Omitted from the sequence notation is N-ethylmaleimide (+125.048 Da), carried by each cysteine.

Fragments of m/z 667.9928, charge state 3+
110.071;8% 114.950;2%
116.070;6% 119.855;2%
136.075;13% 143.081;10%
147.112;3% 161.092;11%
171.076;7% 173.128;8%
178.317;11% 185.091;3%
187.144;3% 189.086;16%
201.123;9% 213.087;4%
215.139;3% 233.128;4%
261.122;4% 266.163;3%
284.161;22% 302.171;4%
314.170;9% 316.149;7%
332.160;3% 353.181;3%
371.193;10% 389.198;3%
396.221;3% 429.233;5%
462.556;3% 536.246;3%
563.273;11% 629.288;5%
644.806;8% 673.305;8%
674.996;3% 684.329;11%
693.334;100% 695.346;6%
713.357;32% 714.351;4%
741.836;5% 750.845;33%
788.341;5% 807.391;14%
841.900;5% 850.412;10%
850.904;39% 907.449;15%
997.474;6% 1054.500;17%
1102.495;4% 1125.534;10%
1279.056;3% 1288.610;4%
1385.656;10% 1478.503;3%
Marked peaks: 110.071 is imm. H, 136.075 is imm. Y, 147.112 is y(1), 161.092 is a(2), 171.076 is b(2)-H2O, 173.128 is internal-LS-CO, 185.091 is internal-PS, 187.144 is internal-TL-CO, 189.086 is b(2), 201.123 is internal-LS, 213.087 is internal-DP, 215.139 is internal-TL, 233.128 is internal-PY-CO, 261.122 is internal-PY, 266.163 is y(2)-H2O, 284.161 is b(3)-H2O, 302.171 is b(3), 316.149 is internal-SLD, 332.160 is internal-PYA, 371.193 is b(4)-H2O, 389.198 is b(4), 429.233 is internal-LSLD, 536.246 is internal-PYAGF, 563.273 is y(11)^2, 644.806 is y(12)^2, 673.305 is internal-PYAGFH, 684.329 is y(13)-H2O^2, 693.334 is y(13)^2, 695.346 is y(7)-H2O, 713.357 is y(7), 741.836 is y(14)-H2O^2, 750.845 is y(14)^2, 807.391 is y(15)^2, 841.900 is y(16)-H2O^2, 850.412 is y(8), 850.904 is y(16)^2, 907.449 is y(17)^2, 997.474 is y(9), 1054.500 is y(10), 1125.534 is y(11), 1288.610 is y(12), 1385.656 is y(13)
ID: STLSLDPYAGFHPSSSAHK (high)
Modified residues: none
Molecular formula: C89H132N24O29
Bond coverage: 12 of 18
Order taken from the database: S1-T2, P13-H18

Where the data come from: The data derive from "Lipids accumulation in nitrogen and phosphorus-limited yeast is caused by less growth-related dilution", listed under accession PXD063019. The study covers Yarrowia lipolytica and Rhodotorula toruloides. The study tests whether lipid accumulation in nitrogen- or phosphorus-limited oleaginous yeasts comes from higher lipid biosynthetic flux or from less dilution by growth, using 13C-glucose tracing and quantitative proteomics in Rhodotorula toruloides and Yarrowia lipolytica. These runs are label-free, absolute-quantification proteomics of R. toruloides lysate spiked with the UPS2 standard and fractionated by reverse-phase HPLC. Conditions of this sample: strain: IFO0880; material: cells; method: label-free data-dependent acquisition, Orbitrap Fusion Lumos. The proteins were cleaved with trypsin. Fragmentation technique: HCD.